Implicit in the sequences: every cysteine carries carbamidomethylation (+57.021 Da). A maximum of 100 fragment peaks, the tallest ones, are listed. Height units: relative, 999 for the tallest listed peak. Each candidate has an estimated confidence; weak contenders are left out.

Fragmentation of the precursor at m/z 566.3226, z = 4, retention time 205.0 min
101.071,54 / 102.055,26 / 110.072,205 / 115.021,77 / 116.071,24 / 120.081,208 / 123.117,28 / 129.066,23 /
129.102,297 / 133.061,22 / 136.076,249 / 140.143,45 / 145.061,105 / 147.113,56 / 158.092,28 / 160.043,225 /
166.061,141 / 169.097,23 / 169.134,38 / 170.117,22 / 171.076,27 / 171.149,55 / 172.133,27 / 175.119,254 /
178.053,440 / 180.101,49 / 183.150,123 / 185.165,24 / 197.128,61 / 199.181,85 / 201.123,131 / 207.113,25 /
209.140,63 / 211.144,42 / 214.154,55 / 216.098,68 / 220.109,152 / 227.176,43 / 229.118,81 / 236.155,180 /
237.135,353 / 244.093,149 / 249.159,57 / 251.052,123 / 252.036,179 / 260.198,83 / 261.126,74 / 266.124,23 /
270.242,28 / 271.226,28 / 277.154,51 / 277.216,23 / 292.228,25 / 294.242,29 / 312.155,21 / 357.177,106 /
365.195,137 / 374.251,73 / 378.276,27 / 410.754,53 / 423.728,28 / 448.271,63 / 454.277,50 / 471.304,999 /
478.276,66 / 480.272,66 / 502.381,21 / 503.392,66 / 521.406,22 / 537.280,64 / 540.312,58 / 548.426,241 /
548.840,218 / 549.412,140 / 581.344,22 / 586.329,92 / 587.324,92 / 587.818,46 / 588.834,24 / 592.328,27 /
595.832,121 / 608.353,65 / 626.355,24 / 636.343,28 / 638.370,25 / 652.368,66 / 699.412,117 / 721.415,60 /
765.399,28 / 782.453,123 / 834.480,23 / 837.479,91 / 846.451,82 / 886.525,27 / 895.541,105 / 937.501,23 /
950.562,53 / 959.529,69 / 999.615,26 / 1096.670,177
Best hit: VHQLKDLLDQILM[+15.9949]LDPAKR
Confidence: firm, 99%
Modified residues: oxidation on M13
Calculated mass: 2261.2566 Da
Error: +2.1 ppm
Cleavages seen: 12 of 18
Protein: Serine/threonine-protein kinase PRP4 homolog (PRP4K, Q13523)
Position in protein: 973-991
Stretches of unproven order: V1-H2, K5-L7, L8-Q10, A17-K18
Matched peaks: 101.071 imm(Q), 110.072 imm(H), 158.092 y1-NH3+, 175.119 y1+, 209.140 a2+, 236.155 y4++, 237.135 b2+, 357.177 internal LDQ, 365.195 b3+, 374.251 y3+, 423.728 y7++, 448.271 y8-CH4SO++, 454.277 y4-NH3+, 471.304 y4+, 478.276 b4+, 480.272 y8++, 586.329 y5+, 587.324 b10-NH3++, 592.328 y10-NH3++, 595.832 b10++, 652.368 b11++, 699.412 y6+, 782.453 y7-CH4SO+, 834.480 b7+, 846.451 y7+, 895.541 y8-CH4SO+, 959.529 y8+

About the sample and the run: Sample organism: Homo sapiens. Experimental condition: material: peripheral blood mononuclear cells; treatment: inflammatory stimulation plus dexamethasone; extract: nuclear proteins; method: Q Exactive LC-MS/MS. enzyme=trypsin. Peptide fragmentation: HCD.